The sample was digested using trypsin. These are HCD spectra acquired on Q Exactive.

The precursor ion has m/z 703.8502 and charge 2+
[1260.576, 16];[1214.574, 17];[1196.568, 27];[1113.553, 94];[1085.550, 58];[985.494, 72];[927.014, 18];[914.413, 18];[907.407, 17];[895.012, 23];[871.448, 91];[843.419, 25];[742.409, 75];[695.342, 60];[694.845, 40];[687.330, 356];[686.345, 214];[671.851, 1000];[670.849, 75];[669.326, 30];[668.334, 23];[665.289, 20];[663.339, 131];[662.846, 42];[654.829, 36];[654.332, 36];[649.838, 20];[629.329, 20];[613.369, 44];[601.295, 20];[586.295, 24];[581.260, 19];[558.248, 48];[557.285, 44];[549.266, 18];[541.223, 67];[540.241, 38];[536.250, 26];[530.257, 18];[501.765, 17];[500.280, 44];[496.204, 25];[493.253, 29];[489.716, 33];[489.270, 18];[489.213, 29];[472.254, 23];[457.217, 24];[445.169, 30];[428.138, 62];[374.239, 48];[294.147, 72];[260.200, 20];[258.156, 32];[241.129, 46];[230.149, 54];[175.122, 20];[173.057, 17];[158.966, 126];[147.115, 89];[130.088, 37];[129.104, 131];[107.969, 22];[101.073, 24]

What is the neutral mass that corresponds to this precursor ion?
From (m/z − 1.00728) × 2 we get 1405.686 Da.

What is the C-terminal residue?
That is lysine (K).

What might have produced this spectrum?
TRLELEENQM(+15.99)K
Reliability: firm, 99%

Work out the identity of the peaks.
* 130.088 = y1-NH3+
* 147.115 = y1+
* 230.149 = y2-CH4SO+
* 241.129 = b2-NH3+
* 258.156 = b2+
* 294.147 = y2+
* 472.254 = y4-CH4SO+
* 493.253 = b8++
* 500.280 = b4+
* 536.250 = y4+
* 557.285 = b9++
* 601.295 = y5-CH4SO+
* 613.369 = b5+
* 665.289 = y5+
* 671.851 = p-CH4SO++
* 694.845 = p-H2O++
* 695.342 = p-NH3++
* 742.409 = b6+
* 843.419 = y7-CH4SO+
* 871.448 = b7+
* 907.407 = y7+
* 985.494 = b8+
* 1085.550 = a9+
* 1113.553 = b9+
* 1260.576 = b10+